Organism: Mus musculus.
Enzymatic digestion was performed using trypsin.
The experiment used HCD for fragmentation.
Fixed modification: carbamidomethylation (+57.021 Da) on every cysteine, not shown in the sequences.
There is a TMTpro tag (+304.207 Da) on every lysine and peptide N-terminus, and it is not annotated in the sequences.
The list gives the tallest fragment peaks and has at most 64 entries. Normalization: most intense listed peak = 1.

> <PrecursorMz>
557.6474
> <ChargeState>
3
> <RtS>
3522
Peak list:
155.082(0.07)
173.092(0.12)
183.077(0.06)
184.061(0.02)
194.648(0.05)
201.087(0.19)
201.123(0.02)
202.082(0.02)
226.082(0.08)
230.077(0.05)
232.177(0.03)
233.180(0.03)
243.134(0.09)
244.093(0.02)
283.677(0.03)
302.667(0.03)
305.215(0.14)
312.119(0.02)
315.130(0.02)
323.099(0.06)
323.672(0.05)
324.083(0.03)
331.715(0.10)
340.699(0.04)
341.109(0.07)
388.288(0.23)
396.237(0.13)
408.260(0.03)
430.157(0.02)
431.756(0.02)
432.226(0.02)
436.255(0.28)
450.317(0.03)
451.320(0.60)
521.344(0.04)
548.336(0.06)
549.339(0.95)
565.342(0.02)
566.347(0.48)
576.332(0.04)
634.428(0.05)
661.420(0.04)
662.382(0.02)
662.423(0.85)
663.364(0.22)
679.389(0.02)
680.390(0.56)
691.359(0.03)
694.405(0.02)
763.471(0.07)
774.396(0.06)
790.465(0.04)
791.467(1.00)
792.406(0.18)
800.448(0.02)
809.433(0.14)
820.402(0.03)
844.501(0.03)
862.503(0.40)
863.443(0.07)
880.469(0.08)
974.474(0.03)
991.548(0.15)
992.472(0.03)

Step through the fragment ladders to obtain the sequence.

The neutral mass calculated from the precursor m/z 557.6474 and charge 3+ is 1669.920 Da.

y ions read from the C-terminal end; the starting point is water plus a proton (19.018):
y1 451.320: +432.302 = K(+304.21)
y2 566.347: +115.027 = D
y3 680.390: +114.043 = N
y4 809.433: +129.043 = E
y5 880.469: +71.036 = A
Interval from the last y ion to the full peptide (MH+): 790.46 = a gap (residues unknown)

b series, read from the N-terminus, beginning at a proton (1.007):
b1 436.255: +435.248 = M with the terminal +304.21
b2 549.339: +113.084 = L/I
b3 662.423: +113.084 = L/I
b4 791.467: +129.044 = E
b5 862.503: +71.036 = A
b6 991.548: +129.045 = E
Whole peptide (MH+, less water) minus the last b ion: 661.37 = a gap (residues unknown)

MLLEAENDK is the matched peptide, and its calculated mass is 1669.921 Da. The masses do not tell L from I, so that choice is not read from the ladders.

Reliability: high, 99%
Annotated peaks: 791.467 = b4 | 549.339 = b2 | 662.423 = b3 | 451.320 = y1 | 680.390 = y3 | 566.347 = y2 | 862.503 = b5 | 436.255 = b1 | 663.364 = y3-NH3 | 201.087 = internal-EA | 792.406 = y4-NH3 | 991.548 = b6 | 305.215 = cleaved tag | 809.433 = y4 | 173.092 = internal-EA-CO | 243.134 = internal-LE | 226.082 = internal-EN-H2O | 880.469 = y5 | 863.443 = y5-NH3 | 763.471 = a4 | 183.077 = internal-EA-H2O | 548.336 = y2-H2O | 634.428 = a3 | 230.077 = internal-ND | 521.344 = a2 | 340.699 = y3 2+ | 408.260 = a1 | 844.501 = b5-H2O | 283.677 = y2 2+ | 430.157 = internal-AEND | 662.382 = y3-H2O | 315.130 = internal-AEN | 244.093 = internal-EN | 202.082 = internal-ND-CO | 432.226 = y5-NH3 2+